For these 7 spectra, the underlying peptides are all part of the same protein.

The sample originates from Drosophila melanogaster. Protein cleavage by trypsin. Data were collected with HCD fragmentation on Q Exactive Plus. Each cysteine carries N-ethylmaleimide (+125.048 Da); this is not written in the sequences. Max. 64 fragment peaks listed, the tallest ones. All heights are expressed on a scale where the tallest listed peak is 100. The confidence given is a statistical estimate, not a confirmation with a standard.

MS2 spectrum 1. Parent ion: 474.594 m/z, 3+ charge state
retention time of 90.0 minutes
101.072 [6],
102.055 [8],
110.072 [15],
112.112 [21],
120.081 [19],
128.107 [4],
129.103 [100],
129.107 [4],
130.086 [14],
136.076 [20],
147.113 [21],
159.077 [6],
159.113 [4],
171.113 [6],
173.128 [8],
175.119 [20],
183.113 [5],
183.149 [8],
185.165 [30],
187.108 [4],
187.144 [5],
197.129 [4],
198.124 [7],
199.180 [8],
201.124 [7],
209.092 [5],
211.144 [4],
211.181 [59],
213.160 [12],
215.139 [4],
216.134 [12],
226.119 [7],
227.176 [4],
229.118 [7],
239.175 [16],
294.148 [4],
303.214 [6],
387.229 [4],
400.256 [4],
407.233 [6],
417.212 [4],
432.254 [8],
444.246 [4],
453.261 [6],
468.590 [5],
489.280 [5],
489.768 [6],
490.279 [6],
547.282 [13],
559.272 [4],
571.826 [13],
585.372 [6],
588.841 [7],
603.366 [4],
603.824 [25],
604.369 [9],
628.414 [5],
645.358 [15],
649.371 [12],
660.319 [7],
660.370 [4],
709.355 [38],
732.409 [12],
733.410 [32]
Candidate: SKLDDTLNKLM[Oxidation]K
Estimated probability: 0.99
Fragment assignments:
101.072 [6] <?>,
102.055 [8] <?>,
110.072 [15] <?>,
112.112 [21] <?>,
120.081 [19] <?>,
128.107 [4] <?>,
129.103 [100] <y1-H2O>,
129.107 [4] <?>,
130.086 [14] <y1-NH3>,
136.076 [20] <?>,
147.113 [21] <y1>,
159.077 [6] <?>,
159.113 [4] <?>,
171.113 [6] <?>,
173.128 [8] <?>,
175.119 [20] <?>,
183.113 [5] <?>,
183.149 [8] <?>,
185.165 [30] <?>,
187.108 [4] <?>,
187.144 [5] <?>,
197.129 [4] <?>,
198.124 [7] <b2-H2O>,
199.180 [8] <?>,
201.124 [7] <?>,
209.092 [5] <?>,
211.144 [4] <?>,
211.181 [59] <?>,
213.160 [12] <?>,
215.139 [4] <?>,
216.134 [12] <b2>,
226.119 [7] <?>,
227.176 [4] <?>,
229.118 [7] <?>,
239.175 [16] <?>,
294.148 [4] <y2>,
303.214 [6] <?>,
387.229 [4] <?>,
400.256 [4] <y7-CH4SO++>,
407.233 [6] <y3>,
417.212 [4] <?>,
432.254 [8] <y7++>,
444.246 [4] <b4>,
453.261 [6] <precursor-CH4SO+++>,
468.590 [5] <precursor-H2O+++>,
489.280 [5] <?>,
489.768 [6] <y8++>,
490.279 [6] <?>,
547.282 [13] <y9++>,
559.272 [4] <b5>,
571.826 [13] <y10-CH4SO++>,
585.372 [6] <y5-CH4SO>,
588.841 [7] <?>,
603.366 [4] <?>,
603.824 [25] <y10++>,
604.369 [9] <?>,
628.414 [5] <?>,
645.358 [15] <?>,
649.371 [12] <y5>,
660.319 [7] <b6>,
660.370 [4] <?>,
709.355 [38] <?>,
732.409 [12] <?>,
733.410 [32] <?>

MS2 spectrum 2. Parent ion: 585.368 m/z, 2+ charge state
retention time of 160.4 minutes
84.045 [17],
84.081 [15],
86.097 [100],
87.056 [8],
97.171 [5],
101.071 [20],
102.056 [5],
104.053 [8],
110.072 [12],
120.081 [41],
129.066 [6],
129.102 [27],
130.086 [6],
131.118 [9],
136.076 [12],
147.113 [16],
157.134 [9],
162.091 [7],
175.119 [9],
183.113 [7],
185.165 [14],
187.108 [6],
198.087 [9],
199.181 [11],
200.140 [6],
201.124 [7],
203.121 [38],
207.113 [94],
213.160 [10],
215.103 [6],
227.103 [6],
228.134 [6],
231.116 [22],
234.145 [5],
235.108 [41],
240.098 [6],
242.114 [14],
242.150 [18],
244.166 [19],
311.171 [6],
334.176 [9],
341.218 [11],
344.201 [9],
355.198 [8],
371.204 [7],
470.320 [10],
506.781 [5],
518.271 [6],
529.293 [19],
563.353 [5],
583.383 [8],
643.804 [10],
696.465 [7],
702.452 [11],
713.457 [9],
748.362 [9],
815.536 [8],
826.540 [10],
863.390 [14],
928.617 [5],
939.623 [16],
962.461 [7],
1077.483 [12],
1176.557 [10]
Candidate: MVLIDKLLPK
Estimated probability: 0.98
Fragment assignments:
84.045 [17] <?>,
84.081 [15] <imm(K-NH3)>,
86.097 [100] <imm(L/I)>,
87.056 [8] <?>,
97.171 [5] <?>,
101.071 [20] <?>,
102.056 [5] <?>,
104.053 [8] <imm(M)>,
110.072 [12] <?>,
120.081 [41] <?>,
129.066 [6] <?>,
129.102 [27] <y1-H2O>,
130.086 [6] <y1-NH3>,
131.118 [9] <?>,
136.076 [12] <?>,
147.113 [16] <y1>,
157.134 [9] <?>,
162.091 [7] <?>,
175.119 [9] <?>,
183.113 [7] <?>,
185.165 [14] <?>,
187.108 [6] <?>,
198.087 [9] <?>,
199.181 [11] <?>,
200.140 [6] <?>,
201.124 [7] <?>,
203.121 [38] <a2>,
207.113 [94] <?>,
213.160 [10] <?>,
215.103 [6] <?>,
227.103 [6] <?>,
228.134 [6] <?>,
231.116 [22] <b2>,
234.145 [5] <?>,
235.108 [41] <?>,
240.098 [6] <?>,
242.114 [14] <?>,
242.150 [18] <?>,
244.166 [19] <y2>,
311.171 [6] <?>,
334.176 [9] <?>,
341.218 [11] <?>,
344.201 [9] <b3>,
355.198 [8] <?>,
371.204 [7] <?>,
470.320 [10] <y8++>,
506.781 [5] <?>,
518.271 [6] <?>,
529.293 [19] <?>,
563.353 [5] <?>,
583.383 [8] <?>,
643.804 [10] <?>,
696.465 [7] <?>,
702.452 [11] <?>,
713.457 [9] <y6>,
748.362 [9] <?>,
815.536 [8] <?>,
826.540 [10] <y7>,
863.390 [14] <?>,
928.617 [5] <?>,
939.623 [16] <y8>,
962.461 [7] <?>,
1077.483 [12] <?>,
1176.557 [10] <?>
Probably mixed in: SFVLQVDVDTEFHSK (3+, m/z 584.29): 234.145 (y2) | 235.108 (b2) | 334.176 (b3) | 371.204 (y3) | 518.271 (y4) | 748.362 (y6) | 863.390 (y7) | 962.461 (y8) | 1077.483 (y9) | 1176.557 (y10)

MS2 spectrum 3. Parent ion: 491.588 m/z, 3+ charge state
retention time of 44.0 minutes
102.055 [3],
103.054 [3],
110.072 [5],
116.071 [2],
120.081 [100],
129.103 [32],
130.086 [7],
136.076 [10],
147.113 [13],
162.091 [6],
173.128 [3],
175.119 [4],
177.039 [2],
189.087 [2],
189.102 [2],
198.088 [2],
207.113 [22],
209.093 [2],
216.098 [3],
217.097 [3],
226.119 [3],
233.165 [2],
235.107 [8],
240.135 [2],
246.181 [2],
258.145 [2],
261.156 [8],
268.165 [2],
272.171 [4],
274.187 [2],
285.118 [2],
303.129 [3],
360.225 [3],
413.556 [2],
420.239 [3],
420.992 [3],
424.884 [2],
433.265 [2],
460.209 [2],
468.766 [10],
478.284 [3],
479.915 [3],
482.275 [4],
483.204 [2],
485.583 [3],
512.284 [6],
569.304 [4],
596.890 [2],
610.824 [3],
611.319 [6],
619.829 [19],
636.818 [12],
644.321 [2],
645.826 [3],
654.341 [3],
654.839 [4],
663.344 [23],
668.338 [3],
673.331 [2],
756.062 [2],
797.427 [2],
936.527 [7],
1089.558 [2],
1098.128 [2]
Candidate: FSTNSPHDVKVNK
Estimated probability: 0.99
Fragment assignments:
102.055 [3] <?>,
103.054 [3] <?>,
110.072 [5] <imm(H)>,
116.071 [2] <?>,
120.081 [100] <imm(F)>,
129.103 [32] <y1-H2O>,
130.086 [7] <y1-NH3>,
136.076 [10] <?>,
147.113 [13] <y1>,
162.091 [6] <?>,
173.128 [3] <?>,
175.119 [4] <?>,
177.039 [2] <?>,
189.087 [2] <internal ST>,
189.102 [2] <?>,
198.088 [2] <internal TN-H2O>,
207.113 [22] <a2>,
209.093 [2] <?>,
216.098 [3] <internal TN>,
217.097 [3] <b2-H2O>,
226.119 [3] <?>,
233.165 [2] <?>,
235.107 [8] <b2>,
240.135 [2] <?>,
246.181 [2] <?>,
258.145 [2] <?>,
261.156 [8] <y2>,
268.165 [2] <?>,
272.171 [4] <?>,
274.187 [2] <?>,
285.118 [2] <internal STN-H2O>,
303.129 [3] <internal STN>,
360.225 [3] <y3>,
413.556 [2] <y11+++>,
420.239 [3] <y7++>,
420.992 [3] <?>,
424.884 [2] <?>,
433.265 [2] <?>,
460.209 [2] <?>,
468.766 [10] <y8++>,
478.284 [3] <?>,
479.915 [3] <?>,
482.275 [4] <?>,
483.204 [2] <?>,
485.583 [3] <precursor-H2O+++>,
512.284 [6] <y9++>,
569.304 [4] <y10++>,
596.890 [2] <?>,
610.824 [3] <y11-H2O++>,
611.319 [6] <y11-NH3++>,
619.829 [19] <y11++>,
636.818 [12] <?>,
644.321 [2] <?>,
645.826 [3] <?>,
654.341 [3] <y12-H2O++>,
654.839 [4] <y12-H2O++ isotope>,
663.344 [23] <y12++>,
668.338 [3] <?>,
673.331 [2] <?>,
756.062 [2] <?>,
797.427 [2] <?>,
936.527 [7] <y8>,
1089.558 [2] <?>,
1098.128 [2] <?>

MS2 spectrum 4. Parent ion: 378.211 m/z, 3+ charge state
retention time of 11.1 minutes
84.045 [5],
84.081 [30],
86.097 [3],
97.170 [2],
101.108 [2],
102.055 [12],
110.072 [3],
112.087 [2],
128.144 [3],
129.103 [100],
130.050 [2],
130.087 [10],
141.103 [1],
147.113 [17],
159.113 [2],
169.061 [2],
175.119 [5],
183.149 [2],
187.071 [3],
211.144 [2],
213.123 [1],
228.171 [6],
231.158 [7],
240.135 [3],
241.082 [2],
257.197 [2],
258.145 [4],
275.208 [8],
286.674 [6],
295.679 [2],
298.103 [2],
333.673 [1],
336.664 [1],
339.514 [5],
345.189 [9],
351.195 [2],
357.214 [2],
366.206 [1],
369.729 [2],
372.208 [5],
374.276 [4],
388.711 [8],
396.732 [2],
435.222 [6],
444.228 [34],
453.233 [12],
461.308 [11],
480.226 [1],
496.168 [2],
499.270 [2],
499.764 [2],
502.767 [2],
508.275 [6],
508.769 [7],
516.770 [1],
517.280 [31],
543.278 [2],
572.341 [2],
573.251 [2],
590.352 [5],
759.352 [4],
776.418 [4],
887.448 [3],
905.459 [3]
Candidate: VKEGEESVKK
Estimated probability: 0.99
Fragment assignments:
84.045 [5] <imm(E-H2O)>,
84.081 [30] <imm(K-NH3)>,
86.097 [3] <?>,
97.170 [2] <?>,
101.108 [2] <imm(K)>,
102.055 [12] <imm(E)>,
110.072 [3] <?>,
112.087 [2] <?>,
128.144 [3] <?>,
129.103 [100] <y1-H2O>,
130.050 [2] <?>,
130.087 [10] <y1-NH3>,
141.103 [1] <?>,
147.113 [17] <y1>,
159.113 [2] <?>,
169.061 [2] <internal EG-H2O>,
175.119 [5] <?>,
183.149 [2] <?>,
187.071 [3] <internal EG>,
211.144 [2] <b2-NH3>,
213.123 [1] <?>,
228.171 [6] <b2>,
231.158 [7] <y4++>,
240.135 [3] <internal KE-H2O>,
241.082 [2] <?>,
257.197 [2] <y2-H2O>,
258.145 [4] <internal KE>,
275.208 [8] <y2>,
286.674 [6] <y5-H2O++>,
295.679 [2] <y5++>,
298.103 [2] <?>,
333.673 [1] <?>,
336.664 [1] <b6++>,
339.514 [5] <?>,
345.189 [9] <y9+++>,
351.195 [2] <y6-H2O++>,
357.214 [2] <b3>,
366.206 [1] <?>,
369.729 [2] <?>,
372.208 [5] <precursor-H2O+++>,
374.276 [4] <y3>,
388.711 [8] <y7++>,
396.732 [2] <?>,
435.222 [6] <?>,
444.228 [34] <y8-H2O++>,
453.233 [12] <y8++>,
461.308 [11] <y4>,
480.226 [1] <?>,
496.168 [2] <?>,
499.270 [2] <?>,
499.764 [2] <?>,
502.767 [2] <?>,
508.275 [6] <y9-H2O++>,
508.769 [7] <y9-NH3++>,
516.770 [1] <?>,
517.280 [31] <y9++>,
543.278 [2] <b5>,
572.341 [2] <y5-H2O>,
573.251 [2] <?>,
590.352 [5] <y5>,
759.352 [4] <b7>,
776.418 [4] <y7>,
887.448 [3] <y8-H2O>,
905.459 [3] <y8>

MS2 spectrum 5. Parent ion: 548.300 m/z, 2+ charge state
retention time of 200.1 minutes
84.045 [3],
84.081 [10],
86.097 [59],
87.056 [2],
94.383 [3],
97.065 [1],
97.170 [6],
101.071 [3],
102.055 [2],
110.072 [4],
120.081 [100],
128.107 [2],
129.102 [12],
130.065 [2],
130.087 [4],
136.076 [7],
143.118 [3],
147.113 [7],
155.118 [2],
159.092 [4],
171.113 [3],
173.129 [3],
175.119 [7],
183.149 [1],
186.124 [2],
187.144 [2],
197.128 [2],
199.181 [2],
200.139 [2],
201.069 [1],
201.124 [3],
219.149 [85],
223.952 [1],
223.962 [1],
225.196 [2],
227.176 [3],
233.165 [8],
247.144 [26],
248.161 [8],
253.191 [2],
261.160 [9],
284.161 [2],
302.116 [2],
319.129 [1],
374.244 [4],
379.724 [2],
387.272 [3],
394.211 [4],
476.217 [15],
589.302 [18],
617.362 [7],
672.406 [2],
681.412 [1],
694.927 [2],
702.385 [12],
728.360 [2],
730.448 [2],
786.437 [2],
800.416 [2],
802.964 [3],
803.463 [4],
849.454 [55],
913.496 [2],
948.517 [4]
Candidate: FVFLLCTK
Estimated probability: 0.99
Fragment assignments:
84.045 [3] <?>,
84.081 [10] <imm(K-NH3)>,
86.097 [59] <imm(L/I)>,
87.056 [2] <?>,
94.383 [3] <?>,
97.065 [1] <?>,
97.170 [6] <?>,
101.071 [3] <?>,
102.055 [2] <?>,
110.072 [4] <?>,
120.081 [100] <imm(F)>,
128.107 [2] <?>,
129.102 [12] <y1-H2O>,
130.065 [2] <?>,
130.087 [4] <y1-NH3>,
136.076 [7] <?>,
143.118 [3] <?>,
147.113 [7] <y1>,
155.118 [2] <?>,
159.092 [4] <?>,
171.113 [3] <?>,
173.129 [3] <?>,
175.119 [7] <?>,
183.149 [1] <?>,
186.124 [2] <?>,
187.144 [2] <?>,
197.128 [2] <?>,
199.181 [2] <internal LL-CO>,
200.139 [2] <?>,
201.069 [1] <?>,
201.124 [3] <?>,
219.149 [85] <a2>,
223.952 [1] <?>,
223.962 [1] <?>,
225.196 [2] <?>,
227.176 [3] <internal LL>,
233.165 [8] <internal FL-CO>,
247.144 [26] <b2>,
248.161 [8] <y2>,
253.191 [2] <?>,
261.160 [9] <internal FL>,
284.161 [2] <?>,
302.116 [2] <?>,
319.129 [1] <?>,
374.244 [4] <internal FLL>,
379.724 [2] <?>,
387.272 [3] <?>,
394.211 [4] <b3>,
476.217 [15] <y3>,
589.302 [18] <y4>,
617.362 [7] <?>,
672.406 [2] <?>,
681.412 [1] <?>,
694.927 [2] <?>,
702.385 [12] <y5>,
728.360 [2] <?>,
730.448 [2] <?>,
786.437 [2] <?>,
800.416 [2] <?>,
802.964 [3] <?>,
803.463 [4] <?>,
849.454 [55] <y6>,
913.496 [2] <?>,
948.517 [4] <y7>

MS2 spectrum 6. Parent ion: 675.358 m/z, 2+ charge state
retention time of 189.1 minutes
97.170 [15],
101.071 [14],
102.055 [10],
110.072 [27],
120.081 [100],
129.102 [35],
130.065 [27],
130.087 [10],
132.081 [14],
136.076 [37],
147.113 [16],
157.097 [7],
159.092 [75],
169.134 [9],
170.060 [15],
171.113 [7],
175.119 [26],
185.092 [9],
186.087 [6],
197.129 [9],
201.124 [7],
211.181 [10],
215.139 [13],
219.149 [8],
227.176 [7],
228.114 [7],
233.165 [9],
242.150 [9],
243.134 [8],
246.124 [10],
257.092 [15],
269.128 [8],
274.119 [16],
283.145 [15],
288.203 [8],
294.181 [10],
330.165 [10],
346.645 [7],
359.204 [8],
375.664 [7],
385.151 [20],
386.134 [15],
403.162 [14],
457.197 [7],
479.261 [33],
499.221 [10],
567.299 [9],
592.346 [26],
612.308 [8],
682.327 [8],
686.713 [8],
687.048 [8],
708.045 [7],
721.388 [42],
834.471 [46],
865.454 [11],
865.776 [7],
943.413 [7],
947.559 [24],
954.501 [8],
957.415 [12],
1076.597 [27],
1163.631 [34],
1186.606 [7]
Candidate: WSELLELGQFK
Estimated probability: 0.99
Fragment assignments:
97.170 [15] <?>,
101.071 [14] <imm(Q)>,
102.055 [10] <imm(E)>,
110.072 [27] <?>,
120.081 [100] <imm(F)>,
129.102 [35] <y1-H2O>,
130.065 [27] <?>,
130.087 [10] <y1-NH3>,
132.081 [14] <?>,
136.076 [37] <?>,
147.113 [16] <y1>,
157.097 [7] <?>,
159.092 [75] <imm(W)>,
169.134 [9] <?>,
170.060 [15] <?>,
171.113 [7] <internal LG>,
175.119 [26] <?>,
185.092 [9] <?>,
186.087 [6] <internal GQ>,
197.129 [9] <?>,
201.124 [7] <?>,
211.181 [10] <?>,
215.139 [13] <internal EL-CO>,
219.149 [8] <?>,
227.176 [7] <internal LL>,
228.114 [7] <?>,
233.165 [9] <?>,
242.150 [9] <?>,
243.134 [8] <internal EL>,
246.124 [10] <a2>,
257.092 [15] <?>,
269.128 [8] <?>,
274.119 [16] <b2>,
283.145 [15] <?>,
288.203 [8] <?>,
294.181 [10] <y2>,
330.165 [10] <internal SEL>,
346.645 [7] <?>,
359.204 [8] <?>,
375.664 [7] <?>,
385.151 [20] <b3-H2O>,
386.134 [15] <?>,
403.162 [14] <b3>,
457.197 [7] <?>,
479.261 [33] <y4>,
499.221 [10] <?>,
567.299 [9] <?>,
592.346 [26] <y5>,
612.308 [8] <?>,
682.327 [8] <?>,
686.713 [8] <?>,
687.048 [8] <?>,
708.045 [7] <?>,
721.388 [42] <y6>,
834.471 [46] <y7>,
865.454 [11] <?>,
865.776 [7] <?>,
943.413 [7] <?>,
947.559 [24] <y8>,
954.501 [8] <?>,
957.415 [12] <?>,
1076.597 [27] <y9>,
1163.631 [34] <y10>,
1186.606 [7] <?>

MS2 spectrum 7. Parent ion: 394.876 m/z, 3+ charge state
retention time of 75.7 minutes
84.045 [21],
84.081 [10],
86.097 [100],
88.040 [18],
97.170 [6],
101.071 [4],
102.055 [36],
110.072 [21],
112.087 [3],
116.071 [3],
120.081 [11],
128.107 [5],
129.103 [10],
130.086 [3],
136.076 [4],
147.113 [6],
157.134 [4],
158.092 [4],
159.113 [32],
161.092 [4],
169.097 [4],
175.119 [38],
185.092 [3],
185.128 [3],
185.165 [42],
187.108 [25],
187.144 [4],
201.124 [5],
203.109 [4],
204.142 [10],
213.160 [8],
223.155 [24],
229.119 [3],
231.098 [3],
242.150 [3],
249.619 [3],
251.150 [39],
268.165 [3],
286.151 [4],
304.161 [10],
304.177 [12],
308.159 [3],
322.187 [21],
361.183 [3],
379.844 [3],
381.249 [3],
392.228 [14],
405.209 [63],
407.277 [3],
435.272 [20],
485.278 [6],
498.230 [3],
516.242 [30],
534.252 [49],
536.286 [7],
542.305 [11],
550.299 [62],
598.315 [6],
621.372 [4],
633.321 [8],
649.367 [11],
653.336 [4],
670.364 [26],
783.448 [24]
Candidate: HIAIDVETER
Estimated probability: 0.99
Fragment assignments:
84.045 [21] <imm(E-H2O)>,
84.081 [10] <?>,
86.097 [100] <imm(L/I)>,
88.040 [18] <imm(D)>,
97.170 [6] <?>,
101.071 [4] <?>,
102.055 [36] <imm(E)>,
110.072 [21] <imm(H)>,
112.087 [3] <imm(R-NH3)>,
116.071 [3] <?>,
120.081 [11] <?>,
128.107 [5] <?>,
129.103 [10] <?>,
130.086 [3] <?>,
136.076 [4] <?>,
147.113 [6] <?>,
157.134 [4] <internal IA-CO>,
158.092 [4] <y1-NH3>,
159.113 [32] <?>,
161.092 [4] <?>,
169.097 [4] <?>,
175.119 [38] <y1>,
185.092 [3] <?>,
185.128 [3] <internal IA>,
185.165 [42] <?>,
187.108 [25] <?>,
187.144 [4] <?>,
201.124 [5] <internal ID-CO>,
203.109 [4] <y3++>,
204.142 [10] <?>,
213.160 [8] <?>,
223.155 [24] <a2>,
229.119 [3] <internal ID>,
231.098 [3] <internal ET>,
242.150 [3] <?>,
249.619 [3] <?>,
251.150 [39] <b2>,
268.165 [3] <?>,
286.151 [4] <y2-H2O>,
304.161 [10] <y2>,
304.177 [12] <b3-H2O>,
308.159 [3] <y5-H2O++>,
322.187 [21] <b3>,
361.183 [3] <?>,
379.844 [3] <?>,
381.249 [3] <?>,
392.228 [14] <?>,
405.209 [63] <y3>,
407.277 [3] <a4>,
435.272 [20] <b4>,
485.278 [6] <?>,
498.230 [3] <?>,
516.242 [30] <y4-H2O>,
534.252 [49] <y4>,
536.286 [7] <?>,
542.305 [11] <?>,
550.299 [62] <b5>,
598.315 [6] <?>,
621.372 [4] <a6>,
633.321 [8] <y5>,
649.367 [11] <b6>,
653.336 [4] <?>,
670.364 [26] <?>,
783.448 [24] <?>

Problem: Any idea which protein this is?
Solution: Kismet, isoform C (kis, B7Z002).